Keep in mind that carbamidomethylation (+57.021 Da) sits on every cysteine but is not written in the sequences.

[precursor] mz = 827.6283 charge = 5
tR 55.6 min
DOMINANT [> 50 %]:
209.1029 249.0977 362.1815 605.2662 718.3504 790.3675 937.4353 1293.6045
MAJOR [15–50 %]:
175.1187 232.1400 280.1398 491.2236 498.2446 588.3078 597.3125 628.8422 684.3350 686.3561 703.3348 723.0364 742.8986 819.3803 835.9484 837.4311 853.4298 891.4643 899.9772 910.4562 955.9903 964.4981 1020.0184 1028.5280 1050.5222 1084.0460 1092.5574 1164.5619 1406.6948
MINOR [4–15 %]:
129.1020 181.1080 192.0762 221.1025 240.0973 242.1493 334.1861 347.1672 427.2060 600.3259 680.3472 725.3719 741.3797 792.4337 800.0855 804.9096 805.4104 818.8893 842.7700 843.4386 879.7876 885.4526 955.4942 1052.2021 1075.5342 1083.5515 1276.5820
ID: AHAFAVQQKEQELQQTLQQEQSVLDQLRGEAEAARR (confidence 99%)
Modified residues: none
Formula: C174H285N57O60
Intensity explained: 42%
Precursor neutral mass: 4133.105 Da
Fragment matches:
175.12,y1
181.11,a2
209.10,b2
242.15,internal-LQ
280.14,b3
427.21,b4
498.24,b5
597.31,b6
600.33,y16^3+
628.84,y11^2+
684.34,b12^2+
686.36,y12^2+
725.37,b7
742.90,y13^2+
792.43,y14^2+
800.09,y21^3+
804.91,b14^2+
805.41,b14^2+ iso1
835.95,y15^2+
842.77,y22^3+
853.43,b8
885.45,y23^3+
891.46,y16-NH3^2+
899.98,y16^2+
910.46,b16-H2O^2+
955.49,y17-H2O^2+
955.99,y17-NH3^2+
964.50,y17^2+
1020.02,y18-NH3^2+
1028.53,y18^2+
1083.55,y19-H2O^2+
1084.05,y19-NH3^2+
1092.56,y19^2+

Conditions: Sampled organism(s): Homo sapiens. Sample conditions: clinical group: histologically normal; time: fetal; material: heart; extract: basic reversed-phase peptide fractionation; method: basic reversed-phase fractionation, LTQ Orbitrap Elite; fraction: 04. The digest was prepared with trypsin. Fragmented using HCD.